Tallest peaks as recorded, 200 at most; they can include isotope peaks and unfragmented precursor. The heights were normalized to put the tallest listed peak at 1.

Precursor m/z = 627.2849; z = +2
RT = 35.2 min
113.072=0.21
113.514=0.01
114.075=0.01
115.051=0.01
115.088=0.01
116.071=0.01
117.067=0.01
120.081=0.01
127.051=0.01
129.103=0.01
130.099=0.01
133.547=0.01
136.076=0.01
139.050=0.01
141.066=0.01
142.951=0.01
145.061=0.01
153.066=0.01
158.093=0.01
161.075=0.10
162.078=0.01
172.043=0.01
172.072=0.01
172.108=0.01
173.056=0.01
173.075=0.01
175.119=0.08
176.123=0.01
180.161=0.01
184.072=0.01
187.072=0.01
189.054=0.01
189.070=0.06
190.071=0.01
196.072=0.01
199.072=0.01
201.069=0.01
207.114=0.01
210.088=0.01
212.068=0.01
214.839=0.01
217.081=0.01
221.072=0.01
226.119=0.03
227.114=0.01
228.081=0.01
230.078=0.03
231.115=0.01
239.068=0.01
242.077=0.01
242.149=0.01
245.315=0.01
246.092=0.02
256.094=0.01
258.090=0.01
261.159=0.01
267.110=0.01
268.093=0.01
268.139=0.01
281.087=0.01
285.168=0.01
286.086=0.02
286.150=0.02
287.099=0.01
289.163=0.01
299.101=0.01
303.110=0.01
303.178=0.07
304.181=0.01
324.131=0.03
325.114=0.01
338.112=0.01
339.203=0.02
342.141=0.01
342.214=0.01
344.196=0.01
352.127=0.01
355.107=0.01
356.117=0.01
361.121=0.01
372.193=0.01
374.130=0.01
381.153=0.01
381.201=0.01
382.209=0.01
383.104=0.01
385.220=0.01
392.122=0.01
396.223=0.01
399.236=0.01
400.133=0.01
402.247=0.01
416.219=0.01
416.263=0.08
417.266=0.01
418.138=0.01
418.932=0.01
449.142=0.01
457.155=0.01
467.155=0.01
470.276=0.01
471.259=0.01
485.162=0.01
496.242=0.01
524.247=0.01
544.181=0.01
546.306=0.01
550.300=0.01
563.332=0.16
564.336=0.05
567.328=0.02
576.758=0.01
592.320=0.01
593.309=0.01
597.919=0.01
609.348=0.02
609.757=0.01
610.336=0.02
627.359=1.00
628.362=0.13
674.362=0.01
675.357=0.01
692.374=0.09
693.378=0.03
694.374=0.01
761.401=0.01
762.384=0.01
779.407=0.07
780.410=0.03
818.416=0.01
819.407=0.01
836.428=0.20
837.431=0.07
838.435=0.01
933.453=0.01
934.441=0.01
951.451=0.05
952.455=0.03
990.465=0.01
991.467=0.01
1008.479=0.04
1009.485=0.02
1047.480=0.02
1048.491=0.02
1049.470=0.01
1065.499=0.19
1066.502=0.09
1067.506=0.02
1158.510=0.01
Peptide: GMGGDGSEFLQR
Assignment confidence: very strong, 99%
Lower-ranked matches: -
Modifications: none; Elemental formula: C51H80N16O19S; Matched intensity: 51%; Bond coverage: 10 of 11; From protein: Protein HEXIM1 (HEXIM1, O94992); Position in protein: 254-265; Species: Homo sapiens; Residues whose order the peaks leave open: G1-M2
What each peak is: 115.051 internal-GG, 117.067 internal-GS-CO, 120.081 F immonium, 127.051 internal-GS-H2O, 145.061 internal-GS, 158.093 y1-NH3, 161.075 a2, 162.078 a2 isotope, 173.056 internal-GD, 175.119 y1, 176.123 y1 isotope, 189.070 b2, 190.071 b2 isotope, 199.072 internal-SE-H2O, 217.081 internal-SE, 228.081 b3-H2O, 230.078 internal-GGD, 242.149 internal-LQ, 246.092 b3, 261.159 internal-FL, 285.168 y2-H2O, 286.150 y2-NH3, 287.099 internal-GGDG, 303.110 b4, 303.178 y2, 304.181 y2 isotope, 361.121 internal-MGGD, 381.201 y6-H2O^2+, 399.236 y3-NH3, 400.133 b5-H2O, 416.263 y3, 417.266 y3 isotope, 418.138 b5, 457.155 b6-H2O, 524.247 y10-H2O^2+, 544.181 b7-H2O, 546.306 y4-NH3, 563.332 y4, 564.336 y4 isotope, 674.362 y5-H2O, 692.374 y5, 693.378 y5 isotope, 761.401 y6-H2O, 762.384 y6-NH3, 779.407 y6, 780.410 y6 isotope, 818.416 y7-H2O, 819.407 y7-NH3, 836.428 y7, 837.431 y7 isotope, 838.435 y7 2nd isotope, 933.453 y8-H2O, 951.451 y8, 952.455 y8 isotope, 990.465 y9-H2O, 991.467 y9-H2O isotope, 1008.479 y9, 1009.485 y9 isotope, 1047.480 y10-H2O, 1048.491 y10-H2O isotope, 1065.499 y10, 1066.502 y10 isotope, 1067.506 y10 2nd isotope

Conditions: The analysed material came from Homo sapiens. MS2 fragmentation method: HCD.